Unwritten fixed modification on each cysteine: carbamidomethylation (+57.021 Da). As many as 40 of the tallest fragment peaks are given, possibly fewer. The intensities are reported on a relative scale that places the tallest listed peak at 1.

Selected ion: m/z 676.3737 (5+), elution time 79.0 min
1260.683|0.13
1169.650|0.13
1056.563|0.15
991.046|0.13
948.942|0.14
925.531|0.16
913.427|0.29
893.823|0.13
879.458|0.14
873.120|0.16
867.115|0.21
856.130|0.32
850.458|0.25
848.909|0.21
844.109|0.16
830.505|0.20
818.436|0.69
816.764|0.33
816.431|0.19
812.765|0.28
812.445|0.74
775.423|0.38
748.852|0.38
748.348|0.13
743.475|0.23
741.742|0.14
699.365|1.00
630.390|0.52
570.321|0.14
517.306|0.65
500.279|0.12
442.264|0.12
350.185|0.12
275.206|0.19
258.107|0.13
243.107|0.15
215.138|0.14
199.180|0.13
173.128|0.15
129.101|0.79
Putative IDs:
  KLAEQELIETSERVQLLHSQNTSLINQKK (99%)
Modifications: none; Molecular formula: C145H249N43O49; Calculated monoisotopic mass: 3376.8314 Da; Error: +0.2 ppm; Matched intensity: 72%; Bond coverage: 15 of 28
Fragment matches: 129.101 y1-18; 243.107 int QN; 258.107 int EQ; 275.206 y2; 350.185 b6^2+; 442.264 b4; 500.279 y4-17; 517.306 y4; 570.321 b5; 630.390 y5; 699.365 b6; 741.742 y19^3+; 743.475 y6; 775.423 y20^3+; 812.445 b7; 816.431 b21^3+; 816.764 b21^3+ isotope; 818.436 y21^3+; 830.505 y7; 856.130 y22^3+; 893.823 y23^3+; 925.531 b8; 991.046 b17^2+; 1260.683 y11

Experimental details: The sample was prepared from Homo sapiens. Enzymatic digestion was performed using trypsin. Ions fragmented via HCD.